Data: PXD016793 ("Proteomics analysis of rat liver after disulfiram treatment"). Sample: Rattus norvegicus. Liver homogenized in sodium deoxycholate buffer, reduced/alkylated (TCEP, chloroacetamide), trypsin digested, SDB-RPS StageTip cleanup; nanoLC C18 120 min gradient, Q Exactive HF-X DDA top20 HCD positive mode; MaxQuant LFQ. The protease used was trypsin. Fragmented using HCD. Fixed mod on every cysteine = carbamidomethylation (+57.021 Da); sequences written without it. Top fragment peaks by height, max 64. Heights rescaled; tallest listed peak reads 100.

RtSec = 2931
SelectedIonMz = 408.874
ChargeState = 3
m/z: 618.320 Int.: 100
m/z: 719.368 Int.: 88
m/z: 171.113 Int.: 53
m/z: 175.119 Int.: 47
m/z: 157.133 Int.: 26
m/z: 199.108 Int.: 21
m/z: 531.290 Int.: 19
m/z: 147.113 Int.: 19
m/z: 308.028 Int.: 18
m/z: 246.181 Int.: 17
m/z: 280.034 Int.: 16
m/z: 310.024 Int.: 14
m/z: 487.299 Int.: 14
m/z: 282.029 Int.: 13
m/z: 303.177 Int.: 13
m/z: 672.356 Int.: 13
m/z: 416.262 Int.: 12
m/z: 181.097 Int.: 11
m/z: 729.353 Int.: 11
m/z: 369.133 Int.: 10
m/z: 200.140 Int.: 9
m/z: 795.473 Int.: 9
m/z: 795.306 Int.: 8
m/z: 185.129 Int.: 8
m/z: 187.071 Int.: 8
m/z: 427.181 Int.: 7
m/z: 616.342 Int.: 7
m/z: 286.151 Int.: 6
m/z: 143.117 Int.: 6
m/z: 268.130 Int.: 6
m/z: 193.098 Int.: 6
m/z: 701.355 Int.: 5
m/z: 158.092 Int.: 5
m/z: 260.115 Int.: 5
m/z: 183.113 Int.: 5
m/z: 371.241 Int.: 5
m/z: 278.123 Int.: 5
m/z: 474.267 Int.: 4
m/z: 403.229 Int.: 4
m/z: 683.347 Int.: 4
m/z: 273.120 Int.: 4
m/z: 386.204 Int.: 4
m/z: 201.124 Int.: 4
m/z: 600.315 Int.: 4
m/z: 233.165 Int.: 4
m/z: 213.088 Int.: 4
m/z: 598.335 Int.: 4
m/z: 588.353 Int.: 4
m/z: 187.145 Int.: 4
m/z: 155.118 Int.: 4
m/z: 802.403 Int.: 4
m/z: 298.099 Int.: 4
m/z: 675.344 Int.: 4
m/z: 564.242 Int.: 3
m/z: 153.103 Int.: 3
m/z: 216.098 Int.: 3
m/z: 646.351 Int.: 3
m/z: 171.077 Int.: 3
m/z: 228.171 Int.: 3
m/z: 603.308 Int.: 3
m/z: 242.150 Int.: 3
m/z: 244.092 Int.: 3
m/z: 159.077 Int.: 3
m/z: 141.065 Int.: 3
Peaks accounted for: y1 +K (147.113), y2 +V (246.181), y6 (672.356), b2 +AL (185.129), b5-H2O(2+) (268.130), a2 (157.133), a3 (228.171)
Peptide call: ALACHPDVDVK
Certainty: 0.90
Calculated mass: 1223.5969 Da; Intensity explained: 12%; Residues whose order the peaks leave open: A1-L2, A3-H5, P6-D9